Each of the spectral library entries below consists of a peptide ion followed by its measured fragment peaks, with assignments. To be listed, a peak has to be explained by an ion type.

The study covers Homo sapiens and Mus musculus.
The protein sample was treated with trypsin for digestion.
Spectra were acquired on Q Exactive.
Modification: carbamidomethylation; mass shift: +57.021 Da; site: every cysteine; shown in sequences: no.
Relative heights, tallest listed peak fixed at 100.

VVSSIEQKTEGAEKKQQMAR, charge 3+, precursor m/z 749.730
171.149[61] (a2+)
175.119[18] (y1+)
199.143[33] (b2+)
355.196[8] (b4-H2O+)
573.803[9] (y10++)
633.312[14] (y5+)
683.683[26] (y18+++)
688.846[13] (y12++)
716.704[11] (y19+++)
744.060[8] (parent-NH3+++)
744.384[11] (y6-NH3+)
752.896[10] (y13++)
761.407[17] (y6+)
872.943[7] (y15-NH3++)
881.451[31] (y15++)
937.989[13] (y16++)
981.505[21] (y17++)
1016.024[11] (y18-H2O++)
1016.511[9] (y18-NH3++)
1025.022[100] (y18++)
1376.692[11] (y12+)
Match confidence: 99%